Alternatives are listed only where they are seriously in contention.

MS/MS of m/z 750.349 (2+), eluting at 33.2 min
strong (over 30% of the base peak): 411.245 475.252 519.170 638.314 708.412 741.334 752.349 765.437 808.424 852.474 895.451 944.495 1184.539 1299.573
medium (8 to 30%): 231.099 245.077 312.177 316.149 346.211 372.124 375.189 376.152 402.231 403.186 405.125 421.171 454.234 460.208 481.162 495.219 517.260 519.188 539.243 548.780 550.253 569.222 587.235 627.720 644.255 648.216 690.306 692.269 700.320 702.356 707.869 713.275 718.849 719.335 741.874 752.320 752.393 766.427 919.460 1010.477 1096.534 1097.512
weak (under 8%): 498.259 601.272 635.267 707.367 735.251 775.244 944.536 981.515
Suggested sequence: SIDSSDSGIYEQAK
Confidence: 90%
Competing matches: -
Modifications: none
Matched intensity: 43%
Cleavages seen: 9 of 13
Order not fixed by the main ion series: S1-I2, G8-I9, Q12-K14
Fragment matches:
mz,ion
346.211,y3
475.252,y4
638.314,y5
808.424,y7
895.451,y8
1010.477,y9
1097.512,y10
1184.539,y11
1299.573,y12
316.149,b3
403.186,b4
692.269,b7
587.235,b6-H2O
375.189,a4
741.334,prec-H2O++
405.125,internal DSSD
421.171,internal YEQ

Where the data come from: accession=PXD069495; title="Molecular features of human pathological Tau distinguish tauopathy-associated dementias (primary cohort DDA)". The sample was sourced from Homo sapiens. The peptides come from proteins digested with trypsin. Mass spectrometer used: timsTOF Pro.